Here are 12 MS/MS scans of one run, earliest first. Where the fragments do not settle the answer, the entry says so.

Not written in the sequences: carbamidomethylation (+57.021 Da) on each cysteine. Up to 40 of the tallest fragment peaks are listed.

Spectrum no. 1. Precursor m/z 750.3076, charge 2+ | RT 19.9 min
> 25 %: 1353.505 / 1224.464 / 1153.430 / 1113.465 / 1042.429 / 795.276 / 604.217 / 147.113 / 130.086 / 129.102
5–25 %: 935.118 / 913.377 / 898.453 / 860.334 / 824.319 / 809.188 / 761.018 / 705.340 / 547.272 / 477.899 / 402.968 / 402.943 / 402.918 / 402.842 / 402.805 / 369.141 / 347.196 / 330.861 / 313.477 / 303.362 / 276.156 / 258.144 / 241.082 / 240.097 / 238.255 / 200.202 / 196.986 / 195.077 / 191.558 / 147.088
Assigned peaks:
- y11, 1113.465
- y1-NH3, 130.086
- y1-H2O, 129.102
- b13, 1353.505
- y10, 1042.429
- b7, 795.276
- b11, 1153.430
- b12, 1224.464
- y1, 147.113
- y2-H2O, 258.144
- y7, 705.340
- b2-H2O, 241.082
- y5, 547.272
- b3-H2O, 369.141
- y3, 347.196
- y2, 276.156
Proposed peptides: {"EEQAEADGTAEAEK with a sodium ion in place of a proton (+21.982 Da); the site is not settled": 0.90}

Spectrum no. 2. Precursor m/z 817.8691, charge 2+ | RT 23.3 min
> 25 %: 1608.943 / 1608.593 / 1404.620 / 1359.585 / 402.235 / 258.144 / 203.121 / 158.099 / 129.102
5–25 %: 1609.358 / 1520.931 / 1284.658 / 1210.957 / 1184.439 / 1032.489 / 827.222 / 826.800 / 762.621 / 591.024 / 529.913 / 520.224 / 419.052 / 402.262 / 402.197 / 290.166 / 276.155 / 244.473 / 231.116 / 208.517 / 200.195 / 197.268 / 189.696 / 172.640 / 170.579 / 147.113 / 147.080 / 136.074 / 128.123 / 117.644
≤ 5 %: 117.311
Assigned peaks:
- a2, 203.121
- y12, 1404.620
- y2-H2O, 258.144
- y1-H2O, 129.102
- b12, 1359.585
- y8, 1032.489
- b2, 231.116
- y2, 276.155
- y1, 147.113
- immonium Y, 136.074
Proposed peptides: {"MVADADKYKAEDEK plus a sodium ion in place of a proton (+21.982 Da), site not determined": 0.40}

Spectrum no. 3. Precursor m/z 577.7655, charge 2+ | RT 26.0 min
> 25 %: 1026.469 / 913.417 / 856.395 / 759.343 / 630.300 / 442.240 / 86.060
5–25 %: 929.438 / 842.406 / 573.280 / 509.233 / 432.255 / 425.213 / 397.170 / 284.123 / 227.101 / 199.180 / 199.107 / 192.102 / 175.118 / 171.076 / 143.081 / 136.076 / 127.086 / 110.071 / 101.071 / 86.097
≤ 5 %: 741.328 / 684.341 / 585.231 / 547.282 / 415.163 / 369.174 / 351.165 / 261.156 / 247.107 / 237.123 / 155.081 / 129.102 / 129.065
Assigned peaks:
- y8, 856.395
- y6, 630.300
- y9, 913.417
- y7, 759.343
- y4, 442.240
- y10, 1026.469
- internal-P[Oxidation]G, 171.076
- internal-P[Oxidation]G-CO, 143.081
- internal-PE, 227.101
- y5, 573.280
- internal-P[Oxidation]GPE, 397.170
- y4-NH3, 425.213
- internal-GPE, 284.123
- internal-PE-CO, 199.107
- y1, 175.118
- internal-GP-CO, 127.086
- a2, 101.071
- internal-GP, 155.081
- y7-H2O, 741.328
- b2, 129.065
- internal-P[Oxidation]GPEGM, 585.231
- internal-PEGM, 415.163
Proposed peptides: {"GAP[Oxidation]GPEGMP[Oxidation]GPR": 0.70}

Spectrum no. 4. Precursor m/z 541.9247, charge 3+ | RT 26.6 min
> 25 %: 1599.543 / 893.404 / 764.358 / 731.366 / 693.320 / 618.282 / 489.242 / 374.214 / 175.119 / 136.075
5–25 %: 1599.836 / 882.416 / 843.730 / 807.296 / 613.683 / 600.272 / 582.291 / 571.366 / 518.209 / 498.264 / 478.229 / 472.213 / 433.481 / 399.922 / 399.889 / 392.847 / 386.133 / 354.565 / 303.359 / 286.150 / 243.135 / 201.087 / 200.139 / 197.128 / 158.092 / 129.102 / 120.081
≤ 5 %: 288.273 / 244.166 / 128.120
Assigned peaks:
- y4, 489.242
- y3, 374.214
- y5, 618.282
- y6, 731.366
- b8, 893.404
- b6, 693.320
- b7, 764.358
- y1, 175.119
- immonium Y, 136.075
- b4, 478.229
- y4-NH3, 472.213
- y2-NH3, 286.150
- y1-NH3, 158.092
- y5-H2O, 600.272
- internal-AE, 201.087
- internal-EL, 243.135
Proposed peptides: {"KYADSQAELEN[Deamidated]AQR": 0.98}
Precursor error: -0.8 ppm

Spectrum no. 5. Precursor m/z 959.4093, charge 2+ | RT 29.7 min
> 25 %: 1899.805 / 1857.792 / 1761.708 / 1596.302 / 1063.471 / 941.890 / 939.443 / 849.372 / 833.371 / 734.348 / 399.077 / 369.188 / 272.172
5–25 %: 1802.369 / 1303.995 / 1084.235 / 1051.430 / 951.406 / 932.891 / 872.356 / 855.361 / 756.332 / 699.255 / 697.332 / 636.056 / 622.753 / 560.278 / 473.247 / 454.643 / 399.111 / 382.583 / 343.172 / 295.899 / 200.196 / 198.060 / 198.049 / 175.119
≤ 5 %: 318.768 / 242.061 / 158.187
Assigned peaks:
- b7, 849.372
- b9, 1063.471
- y16, 1761.708
- y3-NH3, 369.188
- b6, 734.348
- y2, 272.172
- y8, 855.361
- b16++, 872.356
- y5, 560.278
- b3, 343.172
- y1, 175.119
- y4, 473.247
Proposed peptides: {"RGEVYEDVDGSESSNPR with a sodium ion in place of a proton (+21.982 Da) (unlocalised)": 0.90}

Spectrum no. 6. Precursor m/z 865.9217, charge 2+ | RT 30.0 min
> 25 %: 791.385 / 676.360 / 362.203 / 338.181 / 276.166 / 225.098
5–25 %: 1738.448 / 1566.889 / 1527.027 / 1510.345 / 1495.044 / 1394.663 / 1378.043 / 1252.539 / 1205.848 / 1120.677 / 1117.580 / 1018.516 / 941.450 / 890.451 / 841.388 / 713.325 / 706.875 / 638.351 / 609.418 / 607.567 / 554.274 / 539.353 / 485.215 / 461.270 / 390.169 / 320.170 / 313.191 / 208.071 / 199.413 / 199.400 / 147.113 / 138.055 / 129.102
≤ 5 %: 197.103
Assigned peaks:
- b2, 225.098
- y8, 791.385
- b3, 338.181
- y3, 362.203
- y7, 676.360
- b6, 713.325
- y1-H2O, 129.102
- y4, 461.270
- y11, 1117.580
- y9, 890.451
- b4, 485.215
- b7, 841.388
- y1, 147.113
- y10, 1018.516
- b3-H2O, 320.170
- internal-IM[Oxidation]E, 390.169
- a2, 197.103
Proposed peptides: {"SHIM[Oxidation]EVQVN[Deamidated]GGTVSQK": 0.99}
Precursor error: -1.0 ppm

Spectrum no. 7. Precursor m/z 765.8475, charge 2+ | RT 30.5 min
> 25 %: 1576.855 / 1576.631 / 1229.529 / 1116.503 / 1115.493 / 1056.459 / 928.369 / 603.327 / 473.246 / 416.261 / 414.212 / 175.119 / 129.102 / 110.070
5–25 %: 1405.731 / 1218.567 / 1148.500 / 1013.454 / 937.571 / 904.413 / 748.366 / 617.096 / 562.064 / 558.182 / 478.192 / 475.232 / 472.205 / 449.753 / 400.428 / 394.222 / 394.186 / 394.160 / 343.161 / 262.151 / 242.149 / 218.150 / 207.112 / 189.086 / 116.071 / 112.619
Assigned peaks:
- b8, 928.369
- y10, 1229.529
- y5, 603.327
- y1-H2O, 129.102
- b9, 1056.459
- y8, 1013.454
- y2, 218.150
- y4, 475.232
- b2, 189.086
Proposed peptides: {"STLSECLDKPCAK with a sodium ion in place of a proton (+21.982 Da); the site is not settled": 0.90}

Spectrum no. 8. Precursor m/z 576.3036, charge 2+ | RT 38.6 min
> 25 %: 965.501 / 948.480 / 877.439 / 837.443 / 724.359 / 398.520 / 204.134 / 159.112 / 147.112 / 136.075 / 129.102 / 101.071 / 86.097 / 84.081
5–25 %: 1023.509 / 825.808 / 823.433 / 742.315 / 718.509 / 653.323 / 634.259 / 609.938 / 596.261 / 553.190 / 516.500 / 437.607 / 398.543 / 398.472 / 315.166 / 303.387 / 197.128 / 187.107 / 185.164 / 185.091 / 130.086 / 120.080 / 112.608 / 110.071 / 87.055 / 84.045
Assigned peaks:
- a2, 159.112
- y9, 965.501
- y8, 837.443
- y7, 724.359
- b9, 948.480
- y1-H2O, 129.102
- immonium K-NH3, 84.081
- immonium L/I, 86.097
- b8, 877.439
- immonium Q, 101.071
- y1, 147.112
- y2, 204.134
- immonium Q-NH3, 84.045
- b3, 315.166
- y6, 653.323
- y1-NH3, 130.086
- b2, 187.107
- immonium N, 87.055
Proposed peptides: {"SVQLANIEAGK with a sodium ion in place of a proton (+21.982 Da); the site is not settled": 0.90}

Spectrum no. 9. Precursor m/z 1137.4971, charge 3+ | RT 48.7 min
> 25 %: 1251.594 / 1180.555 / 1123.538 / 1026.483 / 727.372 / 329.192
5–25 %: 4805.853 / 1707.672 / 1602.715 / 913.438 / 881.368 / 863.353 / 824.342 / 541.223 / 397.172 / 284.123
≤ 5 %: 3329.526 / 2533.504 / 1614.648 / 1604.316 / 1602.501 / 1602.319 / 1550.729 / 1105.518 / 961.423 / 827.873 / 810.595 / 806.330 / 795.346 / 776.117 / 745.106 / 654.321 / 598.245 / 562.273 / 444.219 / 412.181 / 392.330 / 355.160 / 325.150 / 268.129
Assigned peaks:
- y12, 1180.555
- y7, 727.372
- y3, 329.192
- y11, 1123.538
- y13, 1251.594
- y10, 1026.483
- internal-EGP, 284.123
- internal-PEGP[Oxidation], 397.172
- b9, 824.342
- y9, 913.438
- b10, 881.368
- b10-H2O, 863.353
- b6, 541.223
- b7, 598.245
- b3, 268.129
- y11++, 562.273
- b5, 412.181
- y16, 1550.729
- b9-H2O, 806.330
- y4, 444.219
- y11-H2O, 1105.518
- internal-PP[Oxidation]GS, 355.160
- b4, 325.150
Proposed peptides: {"GPP[Oxidation]GSEGPEGP[Oxidation]PGEDGEQGPEGLAGPP[Oxidation]GEP[Oxidation]GLDGPR": 0.20, "GP[Oxidation]PGSEGPEGPP[Oxidation]GEDGEQGPEGLAGPP[Oxidation]GEP[Oxidation]GLDGPR": 0.20}

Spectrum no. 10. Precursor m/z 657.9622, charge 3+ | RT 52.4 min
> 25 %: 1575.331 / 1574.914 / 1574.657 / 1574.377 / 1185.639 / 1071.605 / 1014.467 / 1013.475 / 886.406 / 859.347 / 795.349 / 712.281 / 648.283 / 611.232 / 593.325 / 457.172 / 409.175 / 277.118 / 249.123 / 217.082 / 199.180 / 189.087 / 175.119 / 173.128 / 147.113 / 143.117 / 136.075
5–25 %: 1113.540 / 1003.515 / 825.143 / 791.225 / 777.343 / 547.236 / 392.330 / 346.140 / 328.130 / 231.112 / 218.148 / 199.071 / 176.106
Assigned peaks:
- b11, 1014.467
- y7, 859.347
- y7-CH4SO, 795.349
- immonium Y, 136.075
- y5, 611.232
- y6, 712.281
- y6-CH4SO, 648.283
- y1, 147.113
- y3, 409.175
- b9, 886.406
- b12, 1113.540
- y5-CH4SO, 547.236
Proposed peptides: {"AN[Deamidated]ATHYGLGAGVFTSDM[Oxidation]DK": 0.85}
Precursor error: -1.6 ppm

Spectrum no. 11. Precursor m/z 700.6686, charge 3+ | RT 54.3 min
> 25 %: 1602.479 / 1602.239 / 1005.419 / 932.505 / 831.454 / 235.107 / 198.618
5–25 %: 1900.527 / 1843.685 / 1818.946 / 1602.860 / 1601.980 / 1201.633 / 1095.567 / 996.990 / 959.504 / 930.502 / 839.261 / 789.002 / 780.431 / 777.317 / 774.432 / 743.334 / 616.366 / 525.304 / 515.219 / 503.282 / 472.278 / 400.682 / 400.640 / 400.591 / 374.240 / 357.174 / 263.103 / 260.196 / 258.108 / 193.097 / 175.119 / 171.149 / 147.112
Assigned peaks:
- a2, 235.107
- y8, 831.454
- b8, 1005.419
- y9, 932.505
- y3, 374.240
- b6, 777.317
- y2, 260.196
- y4, 503.282
- internal-LEN, 357.174
- b2, 263.103
- y7, 774.432
- y1, 147.112
- y5, 616.366
- y10, 1095.567
- internal-DENR, 515.219
Proposed peptides: {"N[Deamidated]FDENRVEYTGGTLENLK": 0.95}
Precursor error: +1.5 ppm

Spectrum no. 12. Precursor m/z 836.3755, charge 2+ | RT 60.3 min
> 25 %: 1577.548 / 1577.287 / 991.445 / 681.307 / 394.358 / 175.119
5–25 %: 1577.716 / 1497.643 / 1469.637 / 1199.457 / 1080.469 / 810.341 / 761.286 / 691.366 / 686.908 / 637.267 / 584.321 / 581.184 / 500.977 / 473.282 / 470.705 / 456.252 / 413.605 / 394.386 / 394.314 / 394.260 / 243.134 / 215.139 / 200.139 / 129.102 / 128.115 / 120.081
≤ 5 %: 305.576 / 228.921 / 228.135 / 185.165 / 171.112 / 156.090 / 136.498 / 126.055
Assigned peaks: -
Proposed peptides: no peptide assigned

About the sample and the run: The sample is from Schistosoma mansoni. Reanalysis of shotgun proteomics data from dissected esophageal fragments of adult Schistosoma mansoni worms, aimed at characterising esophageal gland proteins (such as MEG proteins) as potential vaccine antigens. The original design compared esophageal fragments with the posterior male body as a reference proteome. Experimental condition: material: esophageal fragment of adult worm; time: adult, 45 days after mouse infection. Proteolysis: trypsin. The mass spectrometer was Q Exactive HF.